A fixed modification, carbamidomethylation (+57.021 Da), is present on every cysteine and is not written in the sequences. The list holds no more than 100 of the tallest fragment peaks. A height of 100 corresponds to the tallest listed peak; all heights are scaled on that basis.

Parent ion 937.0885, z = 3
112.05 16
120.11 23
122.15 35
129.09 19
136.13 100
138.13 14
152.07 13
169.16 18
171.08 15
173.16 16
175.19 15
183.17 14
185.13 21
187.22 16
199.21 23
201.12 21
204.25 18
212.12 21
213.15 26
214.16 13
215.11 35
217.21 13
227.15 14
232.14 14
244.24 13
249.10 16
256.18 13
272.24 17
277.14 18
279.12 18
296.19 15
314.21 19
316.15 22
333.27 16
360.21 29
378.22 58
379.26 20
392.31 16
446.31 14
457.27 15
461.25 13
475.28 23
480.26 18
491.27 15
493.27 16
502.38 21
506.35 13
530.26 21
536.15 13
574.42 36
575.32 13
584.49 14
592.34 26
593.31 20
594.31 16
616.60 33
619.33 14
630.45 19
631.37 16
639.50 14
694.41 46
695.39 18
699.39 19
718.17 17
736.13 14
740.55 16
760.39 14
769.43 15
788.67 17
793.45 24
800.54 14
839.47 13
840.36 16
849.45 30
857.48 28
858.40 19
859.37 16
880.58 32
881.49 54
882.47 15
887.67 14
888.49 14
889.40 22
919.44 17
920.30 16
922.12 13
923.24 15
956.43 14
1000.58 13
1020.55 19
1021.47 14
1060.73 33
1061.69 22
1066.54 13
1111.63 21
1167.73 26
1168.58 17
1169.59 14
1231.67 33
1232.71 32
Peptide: VDYLTPDFPSLS[Phospho]YPNYYTLM[Oxidation]TGR, probability 70%; or VDYLTPDFPS[Phospho]LSYPNYYTLM[Oxidation]TGR, probability 25%
From protein: Glycerophosphocholine cholinephosphodiesterase ENPP6 (ENPP6, Q6UWR7) | Protein positions: 60-82 | Taxon: Homo sapiens | Neutral mass: 2808.244 Da
Peak labels for the leading candidate: 175.19 [y1]; 232.14 [y2]; 333.27 [y3]; 480.26 [y4]; 593.31 [y5]; 694.41 [y6]; 857.48 [y7]; 1020.55 [y8]; 1231.67 [y10]; 616.60 [y10^2]; 881.49 [y14^2]; 215.11 [b2]; 378.22 [b3]; 491.27 [b4]; 592.34 [b5]; 839.47 [y7-18]; 1167.73 [y20-98^2]; 360.21 [b3-18]; 574.42 [b5-18]; 1060.73 [y18-98^2 or y17^2]; 120.11 [imm. F]; 136.13 [imm. Y]; 379.26 [b3 isotope]; 695.39 [y6 isotope]; 858.40 [y7 isotope]; 1021.47 [y8 isotope]; 1232.71 [y10 isotope]

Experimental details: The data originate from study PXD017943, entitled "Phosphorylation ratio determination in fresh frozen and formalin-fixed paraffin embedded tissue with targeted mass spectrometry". The sample analysed here came from Homo sapiens. Sample details: material: formalin-fixed paraffin-embedded brain tissue; clinical group: normal brain. Instrument: Orbitrap Fusion Lumos. Fragment tolerance: 0.5 m/z.